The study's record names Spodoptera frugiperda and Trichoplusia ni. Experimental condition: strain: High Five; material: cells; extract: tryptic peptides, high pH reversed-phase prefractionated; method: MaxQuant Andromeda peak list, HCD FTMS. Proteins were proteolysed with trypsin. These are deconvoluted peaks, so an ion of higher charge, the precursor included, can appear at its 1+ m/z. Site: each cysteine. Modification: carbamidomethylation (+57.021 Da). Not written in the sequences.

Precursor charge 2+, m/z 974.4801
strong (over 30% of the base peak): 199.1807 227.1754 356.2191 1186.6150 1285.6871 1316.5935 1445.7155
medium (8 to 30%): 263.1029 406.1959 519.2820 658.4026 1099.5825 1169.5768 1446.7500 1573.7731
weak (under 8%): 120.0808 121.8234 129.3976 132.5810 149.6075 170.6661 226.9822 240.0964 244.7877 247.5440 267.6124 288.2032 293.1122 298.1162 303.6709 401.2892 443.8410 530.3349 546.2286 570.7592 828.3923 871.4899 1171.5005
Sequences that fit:
1. IIEYLPFDEAVDQMHK (90%)
Modifications: none; Chemical formula: C89H134N20O27S; Calculated monoisotopic mass: 1946.9448 Da; Precursor mass error: +0.4 ppm; Intensity explained: 38%; Backbone bonds with an ion: 4 of 15; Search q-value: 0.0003; From protein: Bifunctional lysine-specific demethylase and histidyl-hydroxylase (LOC113505739, A0A7E5WU31); Residues: 430-445; Organism: Trichoplusia ni; Order taken from the database: P6-K16
Fragment annotation:
m/z 1316.5935: y11
m/z 227.1754: b2
m/z 356.2191: b3
m/z 519.2820: b4
m/z 199.1807: a2
m/z 406.1959: int IEY
m/z 120.0808: imm F